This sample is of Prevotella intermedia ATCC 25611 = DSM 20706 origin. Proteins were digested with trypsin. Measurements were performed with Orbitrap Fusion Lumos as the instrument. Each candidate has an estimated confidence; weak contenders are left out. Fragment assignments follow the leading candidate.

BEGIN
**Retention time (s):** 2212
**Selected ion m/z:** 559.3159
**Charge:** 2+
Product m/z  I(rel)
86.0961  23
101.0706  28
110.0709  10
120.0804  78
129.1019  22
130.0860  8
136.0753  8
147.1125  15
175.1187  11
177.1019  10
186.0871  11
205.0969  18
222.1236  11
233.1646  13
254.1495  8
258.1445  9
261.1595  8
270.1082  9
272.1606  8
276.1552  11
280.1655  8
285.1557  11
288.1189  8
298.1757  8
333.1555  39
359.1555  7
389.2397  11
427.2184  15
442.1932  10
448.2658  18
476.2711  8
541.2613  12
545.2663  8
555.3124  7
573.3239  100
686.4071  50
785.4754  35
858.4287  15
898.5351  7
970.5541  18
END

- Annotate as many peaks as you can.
  m/z 573.3239: y5
m/z 120.0804: Imm-F
m/z 686.4071: y6
m/z 333.1555: b3
m/z 785.4754: y7
m/z 101.0706: Imm-Q
m/z 86.0961: Imm-L/I
m/z 129.1019: y1-H2O
m/z 448.2658: y8-H2O++
m/z 970.5541: y9
m/z 205.0969: b2
m/z 147.1125: y1
m/z 427.2184: internal PSIE
m/z 186.0871: internal GQ
m/z 389.2397: y3
m/z 276.1552: y2
m/z 285.1557: internal GQV
m/z 177.1019: a2
m/z 258.1445: y2-H2O
m/z 298.1757: internal LPS
m/z 280.1655: internal LPS-H2O
m/z 476.2711: y4
m/z 130.0860: y1-NH3
m/z 555.3124: y5-H2O

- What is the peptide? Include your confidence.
  FGQVLPSIEK (prob. 99%)

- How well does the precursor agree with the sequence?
  Calc. m/z 559.3162, error -0.6 ppm.

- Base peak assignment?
  m/z 573.3239 is assigned as y5, that is, the last 5 residues (PSIEK), charge 1+.

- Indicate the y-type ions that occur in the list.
  y1, y2, y3, y4, y5, y6, y7 and y9.

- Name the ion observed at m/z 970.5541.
  Identity of m/z 970.5541: y9 - the last 9 residues (GQVLPSIEK), charge 1+.